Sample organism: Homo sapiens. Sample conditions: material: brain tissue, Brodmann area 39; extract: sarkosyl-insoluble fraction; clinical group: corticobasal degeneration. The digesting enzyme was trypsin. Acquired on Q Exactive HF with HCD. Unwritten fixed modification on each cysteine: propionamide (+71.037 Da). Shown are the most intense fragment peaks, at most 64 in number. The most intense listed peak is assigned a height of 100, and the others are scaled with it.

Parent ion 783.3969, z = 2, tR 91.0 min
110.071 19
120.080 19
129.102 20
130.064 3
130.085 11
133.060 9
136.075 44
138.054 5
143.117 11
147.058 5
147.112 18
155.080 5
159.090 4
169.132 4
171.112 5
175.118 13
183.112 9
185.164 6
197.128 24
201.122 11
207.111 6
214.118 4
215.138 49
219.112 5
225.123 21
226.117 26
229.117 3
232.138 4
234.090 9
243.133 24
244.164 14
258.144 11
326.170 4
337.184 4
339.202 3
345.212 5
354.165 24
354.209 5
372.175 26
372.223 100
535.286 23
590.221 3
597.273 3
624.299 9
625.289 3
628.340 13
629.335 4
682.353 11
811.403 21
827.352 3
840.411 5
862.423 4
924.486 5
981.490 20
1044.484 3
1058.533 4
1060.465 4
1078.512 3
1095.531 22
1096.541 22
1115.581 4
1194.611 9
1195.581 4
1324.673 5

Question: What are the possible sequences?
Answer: ELEVNGIEFYPQK
Confidence: near certain, 99%
Competing matches: none in contention

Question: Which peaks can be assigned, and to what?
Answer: 120.080 = imm. F, 129.102 = y1-H2O, 130.085 = y1-NH3, 136.075 = imm. Y, 143.117 = GI-CO internal, 147.112 = y1, 171.112 = GI internal, 201.122 = EV-CO internal, 214.118 = VN internal, 215.138 = a2, 225.123 = b2-H2O, 226.117 = PQ internal, 229.117 = EV internal, 243.133 = b2, 258.144 = y2-NH3, 354.165 = b3-H2O, 354.209 = y3-H2O, 372.175 = b3, 372.223 = y3, 535.286 = y4, 624.299 = b6-H2O, 682.353 = y5, 811.403 = y6, 924.486 = y7, 1078.512 = y9-NH3, 1194.611 = y10

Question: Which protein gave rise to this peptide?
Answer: Neuronal-specific septin-3 (SEPTIN3, Q9UH03), residues 227 to 239.

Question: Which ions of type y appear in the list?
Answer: y1, y3, y4, y5, y6, y7 and y10.

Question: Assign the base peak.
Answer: m/z 372.223: y3, the last 3 residues (PQK), charge 1+.